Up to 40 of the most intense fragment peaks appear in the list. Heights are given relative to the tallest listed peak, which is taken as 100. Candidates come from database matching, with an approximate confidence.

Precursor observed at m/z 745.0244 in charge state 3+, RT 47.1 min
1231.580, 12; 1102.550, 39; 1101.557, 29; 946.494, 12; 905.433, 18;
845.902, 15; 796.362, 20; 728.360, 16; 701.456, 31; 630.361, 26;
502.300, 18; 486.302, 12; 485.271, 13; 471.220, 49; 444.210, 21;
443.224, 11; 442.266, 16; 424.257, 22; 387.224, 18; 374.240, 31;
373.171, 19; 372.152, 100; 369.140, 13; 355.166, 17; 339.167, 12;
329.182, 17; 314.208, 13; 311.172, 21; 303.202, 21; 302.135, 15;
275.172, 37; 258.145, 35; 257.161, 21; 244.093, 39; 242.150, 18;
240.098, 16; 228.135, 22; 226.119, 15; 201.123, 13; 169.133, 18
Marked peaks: 946.494 y8 | 796.362 y15^2 | 845.902 y16^2 | 373.171 b3 | 444.210 b4 | 226.119 b2-H2O | 355.166 b3-H2O
Assignment: [+43.0058]-VTEAVVGSGEEADKARDDVDK
Estimated probability: 0.30

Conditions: Taxonomy: Arabidopsis thaliana. Experimental condition: strain: Col-0; genotype: wild type; extract: heat-stable protein fraction. Protein digestion was performed with trypsin. For these measurements the instrument was Q Exactive HF and fragmentation was done by HCD.